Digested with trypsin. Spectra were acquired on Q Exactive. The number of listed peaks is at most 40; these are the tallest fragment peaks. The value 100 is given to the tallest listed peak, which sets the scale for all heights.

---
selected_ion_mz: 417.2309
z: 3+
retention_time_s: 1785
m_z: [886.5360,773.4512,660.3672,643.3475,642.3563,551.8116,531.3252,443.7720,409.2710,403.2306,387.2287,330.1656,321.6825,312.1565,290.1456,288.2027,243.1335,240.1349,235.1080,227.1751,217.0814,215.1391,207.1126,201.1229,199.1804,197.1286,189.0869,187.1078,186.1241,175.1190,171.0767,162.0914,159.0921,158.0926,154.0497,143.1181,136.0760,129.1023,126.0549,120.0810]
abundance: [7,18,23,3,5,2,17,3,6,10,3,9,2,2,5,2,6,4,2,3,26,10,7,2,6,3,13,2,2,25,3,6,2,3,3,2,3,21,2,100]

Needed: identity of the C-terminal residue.
Residue: arginine (R).

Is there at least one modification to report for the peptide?
No, none to report.

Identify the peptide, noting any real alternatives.
FSELLEKIDR
Probability correct: 99%

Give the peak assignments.
y1: 175.1190
y2: 290.1456
y3: 403.2306
y4: 531.3252
y5: 660.3672
y6: 773.4512
y6(2+): 387.2287
y7: 886.5360
y7(2+): 443.7720
y9(2+): 551.8116
b2: 235.1080
y1-NH3: 158.0926
y5-H2O: 642.3563
y5-NH3: 643.3475
y5-H2O(2+): 321.6825
a2: 207.1126
internal-SE-CO: 189.0869
internal-LL-CO: 199.1804
internal-EL-CO: 215.1391
internal-SE: 217.0814
internal-LL: 227.1751
internal-EL: 243.1335
internal-SEL-H2O: 312.1565
internal-SEL: 330.1656
immonium F: 120.0810

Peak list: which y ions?
y1, y2, y3, y4, y5, y6, y7 and y9.

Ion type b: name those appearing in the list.
b2.

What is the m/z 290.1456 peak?
The ion y2 accounts for m/z 290.1456: the last 2 residues (DR), charge 1+.